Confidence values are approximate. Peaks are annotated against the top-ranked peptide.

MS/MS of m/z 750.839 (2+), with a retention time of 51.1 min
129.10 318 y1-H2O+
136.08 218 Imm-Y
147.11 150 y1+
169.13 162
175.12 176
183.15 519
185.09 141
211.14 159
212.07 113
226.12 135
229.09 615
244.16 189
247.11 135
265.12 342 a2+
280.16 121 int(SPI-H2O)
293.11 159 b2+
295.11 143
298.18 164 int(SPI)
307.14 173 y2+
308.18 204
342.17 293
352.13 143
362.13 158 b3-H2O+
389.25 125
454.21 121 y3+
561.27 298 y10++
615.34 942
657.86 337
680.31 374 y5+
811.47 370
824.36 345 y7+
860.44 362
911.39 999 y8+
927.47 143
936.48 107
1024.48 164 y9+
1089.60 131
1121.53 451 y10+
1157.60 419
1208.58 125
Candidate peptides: {"EYSPISGSPEFC[Carbamidomethyl]K": 0.99}
PTMs: carbamidomethylation on C12; Molecular formula: C66H97N15O23S; Explained intensity: 42%; Bond coverage: 9 of 12

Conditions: The material is from Nasonia vitripennis. Digestion enzyme: trypsin. These spectra were measured on Q Exactive HF.